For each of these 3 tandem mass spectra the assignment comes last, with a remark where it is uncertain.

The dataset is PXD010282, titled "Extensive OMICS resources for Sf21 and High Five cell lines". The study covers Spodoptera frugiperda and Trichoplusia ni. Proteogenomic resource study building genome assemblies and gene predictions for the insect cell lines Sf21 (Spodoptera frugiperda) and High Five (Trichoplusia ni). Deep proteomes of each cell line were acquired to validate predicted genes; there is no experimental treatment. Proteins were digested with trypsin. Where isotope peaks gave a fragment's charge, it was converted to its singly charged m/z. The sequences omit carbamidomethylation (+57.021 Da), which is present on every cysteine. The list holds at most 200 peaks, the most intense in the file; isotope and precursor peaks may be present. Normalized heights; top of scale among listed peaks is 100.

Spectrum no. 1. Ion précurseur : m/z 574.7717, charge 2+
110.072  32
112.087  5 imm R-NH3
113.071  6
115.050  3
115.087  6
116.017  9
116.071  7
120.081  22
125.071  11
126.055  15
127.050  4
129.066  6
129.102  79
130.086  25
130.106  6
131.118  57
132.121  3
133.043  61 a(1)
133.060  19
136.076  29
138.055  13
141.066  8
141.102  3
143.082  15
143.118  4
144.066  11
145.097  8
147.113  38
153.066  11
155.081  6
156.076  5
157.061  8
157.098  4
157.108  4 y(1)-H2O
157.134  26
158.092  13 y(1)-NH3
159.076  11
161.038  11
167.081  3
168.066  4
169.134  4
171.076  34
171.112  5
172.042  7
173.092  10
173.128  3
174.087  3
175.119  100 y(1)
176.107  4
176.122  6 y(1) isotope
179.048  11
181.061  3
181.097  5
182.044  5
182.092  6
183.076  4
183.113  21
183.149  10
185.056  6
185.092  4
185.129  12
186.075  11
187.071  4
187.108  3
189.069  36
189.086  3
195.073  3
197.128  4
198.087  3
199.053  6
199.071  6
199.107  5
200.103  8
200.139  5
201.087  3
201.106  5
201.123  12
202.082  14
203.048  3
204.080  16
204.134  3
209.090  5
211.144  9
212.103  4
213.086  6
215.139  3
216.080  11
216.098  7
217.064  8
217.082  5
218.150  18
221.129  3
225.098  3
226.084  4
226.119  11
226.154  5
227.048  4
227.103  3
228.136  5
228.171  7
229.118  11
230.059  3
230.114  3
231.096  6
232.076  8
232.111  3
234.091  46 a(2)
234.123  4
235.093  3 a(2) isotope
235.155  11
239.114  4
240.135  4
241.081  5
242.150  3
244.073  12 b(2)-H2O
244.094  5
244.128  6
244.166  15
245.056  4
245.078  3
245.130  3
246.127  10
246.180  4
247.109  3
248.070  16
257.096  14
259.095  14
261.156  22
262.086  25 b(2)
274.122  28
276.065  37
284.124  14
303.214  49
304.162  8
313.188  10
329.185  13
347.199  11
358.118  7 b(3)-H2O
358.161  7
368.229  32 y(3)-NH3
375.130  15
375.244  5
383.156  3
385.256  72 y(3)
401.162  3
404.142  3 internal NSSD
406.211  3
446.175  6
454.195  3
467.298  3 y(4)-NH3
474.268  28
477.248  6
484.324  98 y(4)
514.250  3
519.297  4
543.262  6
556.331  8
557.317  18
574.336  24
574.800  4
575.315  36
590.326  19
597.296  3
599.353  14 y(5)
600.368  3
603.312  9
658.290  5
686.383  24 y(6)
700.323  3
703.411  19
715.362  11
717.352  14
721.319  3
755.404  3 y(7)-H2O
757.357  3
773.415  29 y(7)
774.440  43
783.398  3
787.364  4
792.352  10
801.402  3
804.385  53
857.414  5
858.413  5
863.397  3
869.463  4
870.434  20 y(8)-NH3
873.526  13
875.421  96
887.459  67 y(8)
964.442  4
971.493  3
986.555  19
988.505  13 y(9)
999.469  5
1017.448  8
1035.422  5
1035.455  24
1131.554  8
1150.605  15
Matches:
* CTNSSDVPLR 99%
Bonds covered: 8 of 9; Precursor neutral mass: 1147.529 Da

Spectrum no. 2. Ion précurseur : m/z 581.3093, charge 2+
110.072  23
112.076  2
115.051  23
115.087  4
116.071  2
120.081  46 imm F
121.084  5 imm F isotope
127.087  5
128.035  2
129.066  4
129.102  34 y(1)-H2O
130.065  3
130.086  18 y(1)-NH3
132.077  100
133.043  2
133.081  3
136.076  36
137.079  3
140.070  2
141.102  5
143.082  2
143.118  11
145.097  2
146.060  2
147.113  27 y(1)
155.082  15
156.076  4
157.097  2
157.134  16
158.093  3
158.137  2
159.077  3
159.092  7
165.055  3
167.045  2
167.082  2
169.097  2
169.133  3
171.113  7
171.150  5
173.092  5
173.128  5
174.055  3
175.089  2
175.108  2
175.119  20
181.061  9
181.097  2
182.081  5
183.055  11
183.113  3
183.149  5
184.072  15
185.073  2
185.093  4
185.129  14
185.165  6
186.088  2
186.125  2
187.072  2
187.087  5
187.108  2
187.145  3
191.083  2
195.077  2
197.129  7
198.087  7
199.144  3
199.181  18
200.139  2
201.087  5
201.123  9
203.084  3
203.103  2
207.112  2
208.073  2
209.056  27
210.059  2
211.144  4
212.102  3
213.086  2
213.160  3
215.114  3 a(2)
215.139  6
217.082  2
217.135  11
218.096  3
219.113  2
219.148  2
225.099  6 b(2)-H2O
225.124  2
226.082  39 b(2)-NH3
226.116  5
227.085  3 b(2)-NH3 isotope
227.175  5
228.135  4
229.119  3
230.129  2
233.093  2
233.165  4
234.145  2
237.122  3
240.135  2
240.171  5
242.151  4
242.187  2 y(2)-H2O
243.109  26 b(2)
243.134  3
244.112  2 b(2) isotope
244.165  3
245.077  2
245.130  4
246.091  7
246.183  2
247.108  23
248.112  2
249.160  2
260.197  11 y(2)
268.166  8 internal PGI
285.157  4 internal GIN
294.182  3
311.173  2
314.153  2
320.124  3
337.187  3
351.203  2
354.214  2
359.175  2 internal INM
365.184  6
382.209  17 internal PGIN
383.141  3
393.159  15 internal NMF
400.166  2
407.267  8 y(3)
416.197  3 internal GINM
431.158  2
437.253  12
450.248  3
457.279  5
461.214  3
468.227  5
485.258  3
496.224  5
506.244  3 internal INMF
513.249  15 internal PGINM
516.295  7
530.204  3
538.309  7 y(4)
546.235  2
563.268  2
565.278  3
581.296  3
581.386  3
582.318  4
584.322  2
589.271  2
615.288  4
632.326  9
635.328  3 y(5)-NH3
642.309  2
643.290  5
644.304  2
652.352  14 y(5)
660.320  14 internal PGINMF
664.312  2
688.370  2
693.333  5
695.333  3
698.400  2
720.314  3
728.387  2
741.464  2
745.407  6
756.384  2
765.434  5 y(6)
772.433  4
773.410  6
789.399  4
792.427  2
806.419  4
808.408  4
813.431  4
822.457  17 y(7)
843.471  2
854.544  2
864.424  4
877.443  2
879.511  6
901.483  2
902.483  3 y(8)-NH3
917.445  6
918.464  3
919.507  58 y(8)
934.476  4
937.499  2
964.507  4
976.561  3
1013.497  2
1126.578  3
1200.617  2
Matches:
* NQPGINMFLK 99%
Bonds covered: 8 of 9; Precursor neutral mass: 1160.604 Da

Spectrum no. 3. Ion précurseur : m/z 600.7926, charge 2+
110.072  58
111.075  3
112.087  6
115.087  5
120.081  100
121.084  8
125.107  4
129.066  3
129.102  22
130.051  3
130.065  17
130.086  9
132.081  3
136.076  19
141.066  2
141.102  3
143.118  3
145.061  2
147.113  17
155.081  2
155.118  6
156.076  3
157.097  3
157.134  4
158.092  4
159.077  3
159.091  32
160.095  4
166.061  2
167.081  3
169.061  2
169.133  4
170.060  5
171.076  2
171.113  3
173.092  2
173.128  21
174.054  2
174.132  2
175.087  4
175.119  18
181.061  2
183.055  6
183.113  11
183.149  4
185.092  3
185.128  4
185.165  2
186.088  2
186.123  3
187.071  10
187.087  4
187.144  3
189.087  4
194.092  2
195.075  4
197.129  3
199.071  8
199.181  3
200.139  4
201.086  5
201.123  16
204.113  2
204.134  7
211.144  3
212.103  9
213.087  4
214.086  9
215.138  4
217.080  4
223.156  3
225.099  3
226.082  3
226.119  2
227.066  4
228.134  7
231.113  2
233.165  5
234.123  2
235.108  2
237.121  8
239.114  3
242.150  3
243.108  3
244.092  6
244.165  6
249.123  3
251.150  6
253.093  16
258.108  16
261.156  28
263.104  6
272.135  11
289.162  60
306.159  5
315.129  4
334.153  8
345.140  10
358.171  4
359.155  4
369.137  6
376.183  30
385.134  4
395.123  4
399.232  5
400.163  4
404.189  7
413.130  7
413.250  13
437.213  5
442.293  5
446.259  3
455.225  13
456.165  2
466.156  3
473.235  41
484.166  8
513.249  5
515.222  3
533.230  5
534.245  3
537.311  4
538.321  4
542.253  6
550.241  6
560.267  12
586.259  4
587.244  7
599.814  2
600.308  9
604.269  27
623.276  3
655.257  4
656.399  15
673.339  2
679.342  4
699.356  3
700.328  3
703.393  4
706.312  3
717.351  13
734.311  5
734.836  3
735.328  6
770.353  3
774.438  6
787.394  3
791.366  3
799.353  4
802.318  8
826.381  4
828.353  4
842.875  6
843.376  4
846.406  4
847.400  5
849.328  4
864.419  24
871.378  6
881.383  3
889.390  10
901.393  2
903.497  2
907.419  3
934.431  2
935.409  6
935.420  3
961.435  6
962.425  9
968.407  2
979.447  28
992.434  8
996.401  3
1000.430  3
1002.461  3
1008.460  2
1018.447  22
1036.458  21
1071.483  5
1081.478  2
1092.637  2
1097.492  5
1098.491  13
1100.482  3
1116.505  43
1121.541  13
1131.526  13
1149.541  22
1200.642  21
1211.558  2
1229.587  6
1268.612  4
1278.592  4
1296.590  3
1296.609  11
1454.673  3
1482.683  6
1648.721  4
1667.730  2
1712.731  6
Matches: unidentified
Precursor neutral mass: 1199.571 Da